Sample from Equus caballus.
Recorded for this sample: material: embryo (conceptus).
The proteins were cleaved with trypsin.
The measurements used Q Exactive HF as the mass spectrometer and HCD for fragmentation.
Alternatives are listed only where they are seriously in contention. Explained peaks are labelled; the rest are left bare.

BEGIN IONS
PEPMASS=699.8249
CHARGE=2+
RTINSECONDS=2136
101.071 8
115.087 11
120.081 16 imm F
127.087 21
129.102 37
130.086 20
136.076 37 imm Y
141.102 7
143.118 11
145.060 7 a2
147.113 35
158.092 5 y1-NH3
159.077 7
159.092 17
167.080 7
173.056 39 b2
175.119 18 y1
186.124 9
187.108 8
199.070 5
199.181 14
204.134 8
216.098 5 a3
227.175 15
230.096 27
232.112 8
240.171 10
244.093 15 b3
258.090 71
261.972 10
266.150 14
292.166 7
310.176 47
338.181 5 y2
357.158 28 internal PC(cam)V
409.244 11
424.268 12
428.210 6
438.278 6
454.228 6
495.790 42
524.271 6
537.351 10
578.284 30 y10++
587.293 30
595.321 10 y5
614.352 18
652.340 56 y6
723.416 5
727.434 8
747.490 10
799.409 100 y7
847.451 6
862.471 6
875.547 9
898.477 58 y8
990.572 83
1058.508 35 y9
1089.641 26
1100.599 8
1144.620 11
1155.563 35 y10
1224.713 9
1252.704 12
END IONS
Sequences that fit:
1) DGAPC(cam)VFGGTVYR, probability 99%
Calculated mass: 1397.6398 Da; Cleavages seen: 9 of 12; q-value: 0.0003; Protein match: CCN family member 2 (CCN2, F6X0K3); Location: 225-237; Taxon: Equus caballus; Measured neutral mass: 1397.635 Da